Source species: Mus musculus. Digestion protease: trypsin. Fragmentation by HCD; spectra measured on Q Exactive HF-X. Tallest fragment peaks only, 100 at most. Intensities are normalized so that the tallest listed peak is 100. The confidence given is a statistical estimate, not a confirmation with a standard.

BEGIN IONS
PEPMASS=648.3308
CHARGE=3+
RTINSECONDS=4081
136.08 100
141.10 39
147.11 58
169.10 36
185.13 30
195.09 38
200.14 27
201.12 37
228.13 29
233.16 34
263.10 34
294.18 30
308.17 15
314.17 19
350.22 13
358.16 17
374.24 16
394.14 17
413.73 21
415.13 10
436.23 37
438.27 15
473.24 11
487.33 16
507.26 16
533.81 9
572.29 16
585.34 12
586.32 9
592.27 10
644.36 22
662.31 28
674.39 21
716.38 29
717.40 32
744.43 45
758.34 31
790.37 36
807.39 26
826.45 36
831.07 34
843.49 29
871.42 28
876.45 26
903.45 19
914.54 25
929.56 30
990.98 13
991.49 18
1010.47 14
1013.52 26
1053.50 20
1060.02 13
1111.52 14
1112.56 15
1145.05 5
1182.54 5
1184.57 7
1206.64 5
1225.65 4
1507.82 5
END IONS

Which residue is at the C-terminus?
K = lysine.

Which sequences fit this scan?
  TTGNVYTYEAVEQLNIK (99%)

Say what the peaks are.
imm Y at 136.08; y1 at 147.11; y3 at 374.24; b5 at 473.24; y4 at 487.33; y6 at 744.43; y7 at 843.49; y8 at 914.54; b11-NH3 at 1182.54; y10 at 1206.64

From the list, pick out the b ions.
b5.